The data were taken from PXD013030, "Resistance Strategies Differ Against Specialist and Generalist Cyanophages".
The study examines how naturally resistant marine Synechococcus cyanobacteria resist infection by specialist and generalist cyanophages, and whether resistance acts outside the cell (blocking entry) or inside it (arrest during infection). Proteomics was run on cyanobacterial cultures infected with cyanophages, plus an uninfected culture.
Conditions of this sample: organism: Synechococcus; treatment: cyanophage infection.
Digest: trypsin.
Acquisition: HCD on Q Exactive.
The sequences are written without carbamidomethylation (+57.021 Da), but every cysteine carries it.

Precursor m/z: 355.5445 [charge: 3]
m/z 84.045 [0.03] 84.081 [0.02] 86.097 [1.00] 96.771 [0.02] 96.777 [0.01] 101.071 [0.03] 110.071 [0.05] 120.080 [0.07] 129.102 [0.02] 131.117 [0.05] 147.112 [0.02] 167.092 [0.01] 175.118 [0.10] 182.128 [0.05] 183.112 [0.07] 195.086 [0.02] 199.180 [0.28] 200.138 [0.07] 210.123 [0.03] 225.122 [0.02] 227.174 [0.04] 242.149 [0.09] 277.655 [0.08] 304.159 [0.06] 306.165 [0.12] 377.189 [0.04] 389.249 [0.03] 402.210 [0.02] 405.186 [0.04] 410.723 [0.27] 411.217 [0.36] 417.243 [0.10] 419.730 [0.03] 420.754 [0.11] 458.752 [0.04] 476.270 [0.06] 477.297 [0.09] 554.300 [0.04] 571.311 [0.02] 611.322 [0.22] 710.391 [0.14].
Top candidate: LLQVGHIER (strong, 95%)
Mods: none
Molecular formula: C47H81N15O13
Explained intensity: 79%
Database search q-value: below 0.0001
Neutral mass: 1063.612 Da
Stretches of unproven order: none
Fragment assignments: 84.045 (Imm-E-H2O), 86.097 (Imm-L/I), 101.071 (Imm-Q), 110.071 (Imm-H), 167.092 (int(GH-CO)), 175.118 (y1), 195.086 (int(GH)), 199.180 (a2), 227.174 (b2), 242.149 (int(LQ)), 277.655 (y4(2+)), 304.159 (y2), 306.165 (y5(2+)), 410.723 (y7-H2O(2+)), 411.217 (y7-NH3(2+)), 417.243 (y3), 419.730 (y7(2+)), 476.270 (y8(2+)), 554.300 (y4), 611.322 (y5), 710.391 (y6)